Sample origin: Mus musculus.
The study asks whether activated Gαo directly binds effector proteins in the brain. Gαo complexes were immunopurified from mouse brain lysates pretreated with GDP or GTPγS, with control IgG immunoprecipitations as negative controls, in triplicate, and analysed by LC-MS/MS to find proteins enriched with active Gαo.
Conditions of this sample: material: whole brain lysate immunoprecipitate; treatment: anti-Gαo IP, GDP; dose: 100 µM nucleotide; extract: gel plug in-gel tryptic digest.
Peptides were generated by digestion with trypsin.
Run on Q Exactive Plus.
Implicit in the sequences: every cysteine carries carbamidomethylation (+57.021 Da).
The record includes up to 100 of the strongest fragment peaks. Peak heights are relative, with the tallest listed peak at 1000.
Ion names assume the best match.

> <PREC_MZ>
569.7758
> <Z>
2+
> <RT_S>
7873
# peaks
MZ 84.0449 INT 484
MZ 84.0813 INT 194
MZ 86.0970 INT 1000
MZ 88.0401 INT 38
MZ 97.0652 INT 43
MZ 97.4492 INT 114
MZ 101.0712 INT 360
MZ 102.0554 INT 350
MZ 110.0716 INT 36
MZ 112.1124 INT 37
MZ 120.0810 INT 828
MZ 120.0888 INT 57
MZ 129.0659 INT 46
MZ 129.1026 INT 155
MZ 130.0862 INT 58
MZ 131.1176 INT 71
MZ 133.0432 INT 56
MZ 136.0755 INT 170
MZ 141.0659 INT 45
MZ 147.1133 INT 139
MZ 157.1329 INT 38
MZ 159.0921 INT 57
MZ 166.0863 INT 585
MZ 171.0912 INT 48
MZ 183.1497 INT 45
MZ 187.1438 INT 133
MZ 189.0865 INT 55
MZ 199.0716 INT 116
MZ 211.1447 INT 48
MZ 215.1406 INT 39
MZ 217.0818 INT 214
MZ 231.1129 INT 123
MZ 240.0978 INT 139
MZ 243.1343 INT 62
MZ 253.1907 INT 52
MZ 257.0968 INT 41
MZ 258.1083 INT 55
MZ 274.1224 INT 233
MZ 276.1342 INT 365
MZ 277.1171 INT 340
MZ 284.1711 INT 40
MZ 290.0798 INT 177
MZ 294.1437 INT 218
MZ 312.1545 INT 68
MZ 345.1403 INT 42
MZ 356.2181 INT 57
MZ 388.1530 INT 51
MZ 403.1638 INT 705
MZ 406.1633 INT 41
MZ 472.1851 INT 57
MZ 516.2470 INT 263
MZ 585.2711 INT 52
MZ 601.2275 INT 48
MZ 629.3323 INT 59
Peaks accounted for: 166.0863 is y1 | 294.1437 is y2 | 274.1224 is b2 | 403.1638 is b3 | 516.2470 is b4 | 629.3323 is b5 | 276.1342 is y2-H2O | 277.1171 is y2-NH3 | 406.1633 is y3-NH3 | 189.0865 is SE-CO internal | 199.0716 is SE-H2O internal | 215.1406 is EL-CO internal | 217.0818 is SE internal | 240.0978 is EQ-H2O internal | 243.1343 is EL internal | 258.1083 is EQ internal | 290.0798 is CE internal | 345.1403 is SEQ internal | 356.2181 is ELL internal | 84.0449 is Imm-E-H2O | 86.0970 is Imm-L/I | 101.0712 is Imm-Q | 102.0554 is Imm-E | 120.0810 is Imm-F | 133.0432 is Imm-C(cam)
Best candidate: LCELLSEQF (prob. 0.99)
Molecular formula: C50H79N11O17S; Calculated mass: 1137.5376 Da; From protein: AP-2 complex subunit alpha-2 (Ap2a2, P17427); Residues: 930-938; Protein's organism: Mus musculus; Observed mass: 1137.537 Da; Order taken from the database: L1-C2, S6-E7